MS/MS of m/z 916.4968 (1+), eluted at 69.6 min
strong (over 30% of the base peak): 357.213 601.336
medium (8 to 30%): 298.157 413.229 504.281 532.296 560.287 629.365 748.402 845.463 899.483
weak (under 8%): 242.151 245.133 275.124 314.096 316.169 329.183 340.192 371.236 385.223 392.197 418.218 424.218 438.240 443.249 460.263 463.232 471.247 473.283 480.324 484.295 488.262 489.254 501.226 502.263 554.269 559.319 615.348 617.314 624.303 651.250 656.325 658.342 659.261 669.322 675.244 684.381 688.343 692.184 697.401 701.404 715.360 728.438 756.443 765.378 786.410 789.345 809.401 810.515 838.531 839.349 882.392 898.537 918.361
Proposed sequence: APFPFPQL
Posterior probability: 99%
Modifications: none; Calculated monoisotopic mass: 915.4854 Da; Bonds covered: 5 of 7; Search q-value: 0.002; Species: Homo sapiens
Ions assigned: y3 = 357.213 | y4 = 504.281 | y5 = 601.336 | y6 = 748.402 | y7 = 845.463 | b3 = 316.169 | b5 = 560.287 | y2-H2O = 242.151 | a5 = 532.296 | parent-NH3 = 899.483 | internal PF = 245.133 | internal FPF = 392.197 | internal PFPF = 489.254

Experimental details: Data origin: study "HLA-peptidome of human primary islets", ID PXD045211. The sample was obtained from Homo sapiens. The sample: material: pancreatic islets; clinical group: non-diabetic donor; treatment: none (untreated); extract: HLA class I-bound peptides (W6/32 immunoprecipitation). These are peptides measured without any protease digest. The mass spectrometer used for acquisition was timsTOF SCP.